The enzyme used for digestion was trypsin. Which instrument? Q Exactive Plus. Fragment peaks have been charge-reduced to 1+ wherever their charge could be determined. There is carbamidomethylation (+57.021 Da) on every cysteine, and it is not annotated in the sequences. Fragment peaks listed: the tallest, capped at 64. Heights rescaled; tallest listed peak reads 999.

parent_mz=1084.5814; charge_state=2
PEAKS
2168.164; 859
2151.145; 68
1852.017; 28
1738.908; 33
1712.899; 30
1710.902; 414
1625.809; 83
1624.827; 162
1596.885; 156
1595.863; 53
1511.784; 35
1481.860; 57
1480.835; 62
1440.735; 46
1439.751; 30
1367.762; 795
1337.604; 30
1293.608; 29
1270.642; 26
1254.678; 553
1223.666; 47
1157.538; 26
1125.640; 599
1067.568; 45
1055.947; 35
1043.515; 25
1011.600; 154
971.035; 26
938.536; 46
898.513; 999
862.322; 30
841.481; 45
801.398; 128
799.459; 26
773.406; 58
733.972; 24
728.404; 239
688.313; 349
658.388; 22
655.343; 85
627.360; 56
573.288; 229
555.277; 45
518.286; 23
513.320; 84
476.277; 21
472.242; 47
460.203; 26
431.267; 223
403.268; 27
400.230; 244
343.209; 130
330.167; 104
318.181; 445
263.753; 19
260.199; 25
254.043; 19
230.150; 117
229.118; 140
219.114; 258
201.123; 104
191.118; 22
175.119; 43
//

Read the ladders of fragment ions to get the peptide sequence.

Since the precursor at m/z 1084.5814 has charge 2+, its neutral mass is 2167.148 Da.

y ladder, read from the C-terminal end, beginning with water plus a proton (19.018):
y1 175.119: +156.101 = R
y3 343.209: +168.090 = a gap consistent with A + P
y4 400.230: +57.021 = G
y5 513.320: +113.090 = L/I
y6 627.360: +114.040 = N
y7 728.404: +101.044 = T
y8 841.481: +113.077 = L/I
y9 898.513: +57.032 = G
y10 1011.600: +113.087 = L/I
y11 1125.640: +114.040 = N
y12 1254.678: +129.038 = E
y13 1367.762: +113.084 = L/I
y14 1480.835: +113.073 = L/I
y15 1595.863: +115.028 = D
y16 1710.902: +115.039 = D
From the last y ion to the whole peptide (MH+): 457.25 = a gap, left open

Reading from the N-terminal end, the b series starts at a proton (1.007):
b2 229.118: +228.111 = a gap consistent with D + L/I, or E + V, or M + P
b3 330.167: +101.049 = T
b5 573.288: +243.121 = a gap consistent with D + K, or R + S
b6 688.313: +115.025 = D
b7 801.398: +113.085 = L/I
b9 1043.515: +242.117 = a gap consistent with E + L/I, or N + Q
b11 1270.642: +227.127 = a gap consistent with A + R, or L/I + N, or Q + V
b13 1440.735: +170.093 = a gap consistent with A + V, or G + L/I

b 330.167 plus y 1710.902 differs from the neutral mass plus two protons by 128.09 = K

The steps fix [gap 228.111]TKDDLLENLGLTNLG[gap 168.090]R, where a mass stands for residues that they leave open. I and L are not distinguished.

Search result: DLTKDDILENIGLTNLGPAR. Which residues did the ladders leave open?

228.111 Da is DL, whose residues add up to 228.111.
168.090 Da is PA, whose residues add up to 168.090.
Calculated mass 2167.148 Da; observed 2167.148 Da.

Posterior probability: 99%
Peak labels:
y1: 175.119
a2: 201.123
b2: 229.118
TK internal: 230.150
b3: 330.167
y3: 343.209
y4: 400.230
TKDD internal: 460.203
KDDI internal: 472.242
y5: 513.320
b5-H2O: 555.277
b5: 573.288
y6: 627.360
b12-H2O²⁺: 655.343
b6: 688.313
y7: 728.404
a7: 773.406
b7: 801.398
y8: 841.481
y9: 898.513
y10: 1011.600
b9: 1043.515
y11: 1125.640
y12: 1254.678
b11: 1270.642
y13: 1367.762
b13: 1440.735
y14: 1480.835
y15: 1595.863
y16: 1710.902
precursor: 2168.164